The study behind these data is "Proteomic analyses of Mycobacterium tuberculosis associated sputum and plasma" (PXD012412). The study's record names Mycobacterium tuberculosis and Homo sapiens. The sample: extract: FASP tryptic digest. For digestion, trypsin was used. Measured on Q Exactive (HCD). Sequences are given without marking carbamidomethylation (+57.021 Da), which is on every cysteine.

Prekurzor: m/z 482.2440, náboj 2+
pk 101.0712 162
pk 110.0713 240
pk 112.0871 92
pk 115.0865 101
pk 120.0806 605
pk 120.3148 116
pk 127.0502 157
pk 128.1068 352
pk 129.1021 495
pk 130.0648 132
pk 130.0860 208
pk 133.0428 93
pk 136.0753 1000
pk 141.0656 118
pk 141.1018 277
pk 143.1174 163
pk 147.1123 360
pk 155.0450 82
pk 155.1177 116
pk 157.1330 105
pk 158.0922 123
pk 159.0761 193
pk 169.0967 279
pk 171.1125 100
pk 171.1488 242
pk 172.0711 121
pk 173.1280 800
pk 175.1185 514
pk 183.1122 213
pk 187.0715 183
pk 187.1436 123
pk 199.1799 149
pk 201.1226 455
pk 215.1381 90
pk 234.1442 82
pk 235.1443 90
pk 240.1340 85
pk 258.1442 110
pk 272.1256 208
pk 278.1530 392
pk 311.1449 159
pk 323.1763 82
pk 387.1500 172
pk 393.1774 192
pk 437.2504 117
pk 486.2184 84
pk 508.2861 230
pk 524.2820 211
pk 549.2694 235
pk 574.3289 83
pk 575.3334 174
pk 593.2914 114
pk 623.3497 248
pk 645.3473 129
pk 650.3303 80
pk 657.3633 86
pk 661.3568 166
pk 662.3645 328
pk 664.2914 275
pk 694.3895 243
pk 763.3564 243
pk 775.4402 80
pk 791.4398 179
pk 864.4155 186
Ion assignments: 173.1280 -> a2 | 129.1021 -> y1-H2O | 201.1226 -> b2 | 278.1530 -> y2 | 147.1123 -> y1 | 664.2914 -> y6 | 763.3564 -> y7 | 549.2694 -> y5 | 183.1122 -> b2-H2O | 272.1256 -> internal VN[Deamidated]G | 130.0860 -> y1-NH3 | 393.1774 -> y3 | 864.4155 -> y8 | 387.1500 -> internal N[Deamidated]GVD
Best candidate: VTVN[Deamidated]GVDMK
Conf.: very high, 99%
PTMs: deamidation on N4
Calculated monoisotopic mass: 962.4743 Da
Precursor error: -0.9 ppm
Share of listed intensity explained: 33%
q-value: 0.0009
Source protein: IgGFc-binding protein (FCGBP, Q9Y6R7)